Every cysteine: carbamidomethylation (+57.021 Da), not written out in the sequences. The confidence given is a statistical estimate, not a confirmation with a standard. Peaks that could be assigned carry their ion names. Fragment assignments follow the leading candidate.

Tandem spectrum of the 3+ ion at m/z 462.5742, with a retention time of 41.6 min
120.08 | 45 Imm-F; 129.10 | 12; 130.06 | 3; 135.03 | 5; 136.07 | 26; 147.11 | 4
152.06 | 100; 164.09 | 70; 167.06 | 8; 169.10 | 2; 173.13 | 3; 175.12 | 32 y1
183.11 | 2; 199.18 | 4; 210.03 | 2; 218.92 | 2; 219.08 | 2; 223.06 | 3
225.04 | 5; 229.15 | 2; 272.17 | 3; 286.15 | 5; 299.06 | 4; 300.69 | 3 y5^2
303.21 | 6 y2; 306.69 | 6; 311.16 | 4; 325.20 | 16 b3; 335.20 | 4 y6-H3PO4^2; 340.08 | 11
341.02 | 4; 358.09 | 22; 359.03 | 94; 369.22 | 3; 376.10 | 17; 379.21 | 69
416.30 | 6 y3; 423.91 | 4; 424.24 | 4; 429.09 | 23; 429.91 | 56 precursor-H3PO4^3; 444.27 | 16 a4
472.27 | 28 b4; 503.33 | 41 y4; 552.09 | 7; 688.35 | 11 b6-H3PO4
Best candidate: RPAFFS[+79.9663]PSLKR - high
Modified residues: phosphorylation on S6
Chemical formula: C61H97N18O17P
Theoretical neutral mass: 1384.7017 Da
Mass error: -0.6 ppm
Matched intensity: 33%
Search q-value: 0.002
Source protein: Uncharacterized protein KIAA0930 (KIAA0930, Q6ICG6)
Termini: one end was not made by the enzyme
Order not shown by the fragments: R1-A3, F5-S6

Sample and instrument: The biological source of the sample is Homo sapiens. Conditions of this sample: material: cancer cell line. Protease used: trypsin. MS used: Q Exactive Plus.